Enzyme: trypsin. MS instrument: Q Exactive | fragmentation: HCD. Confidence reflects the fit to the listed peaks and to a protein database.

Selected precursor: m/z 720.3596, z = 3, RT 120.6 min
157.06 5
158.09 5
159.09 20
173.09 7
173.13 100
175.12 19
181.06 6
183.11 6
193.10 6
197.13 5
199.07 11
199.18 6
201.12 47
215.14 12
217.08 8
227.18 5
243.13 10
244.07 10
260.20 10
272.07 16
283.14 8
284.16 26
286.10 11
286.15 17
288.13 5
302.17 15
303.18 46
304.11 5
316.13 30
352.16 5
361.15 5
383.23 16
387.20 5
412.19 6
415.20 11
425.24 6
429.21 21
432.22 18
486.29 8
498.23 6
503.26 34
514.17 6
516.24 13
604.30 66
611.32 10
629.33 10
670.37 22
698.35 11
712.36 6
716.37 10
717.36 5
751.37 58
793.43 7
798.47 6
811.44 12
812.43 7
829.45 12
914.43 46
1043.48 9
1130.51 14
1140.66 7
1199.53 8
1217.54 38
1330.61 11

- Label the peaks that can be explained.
  175.12,y(1) +R
303.18,y(2) +Q
432.22,y(3) +E
503.26,y(4) +A
604.30,y(5) +T
751.37,y(6) +F
914.43,y(7) +Y
1043.48,y(8) +E
1130.51,y(9) +S
1217.54,y(10) +S
1330.61,y(11) +I
201.12,b(2) +TV
302.17,b(3) +T
716.37,b(6) +VWE
829.45,b(7) +L
158.09,y(1)-NH3
286.15,y(2)-NH3
415.20,y(3)-NH3
1199.53,y(10)-H2O
183.11,b(2)-H2O
284.16,b(3)-H2O
383.23,b(4)-H2O
698.35,b(6)-H2O
811.44,b(7)-H2O
173.13,a(2)
173.09,internal TA
199.07,internal SE-H2O
199.18,internal LI-CO
215.14,internal EL-CO
217.08,internal SE
227.18,internal LI
243.13,internal EL
286.10,internal SSE-H2O
288.13,internal WE-CO
304.11,internal SSE
316.13,internal WE
387.20,internal TVW
412.19,internal YFT
429.21,internal WEL
516.24,internal TVWE
159.09,W immonium

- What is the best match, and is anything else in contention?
  1. TVTVWELISSEYFTAEQR - high, 99%

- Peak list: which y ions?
  y1, y2, y3, y4, y5, y6, y7, y8, y9, y10 and y11.

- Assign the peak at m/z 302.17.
  m/z 302.17 corresponds to b(3), i.e. the first 3 residues (TVT), charge 1+.

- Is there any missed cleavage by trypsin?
  There are none.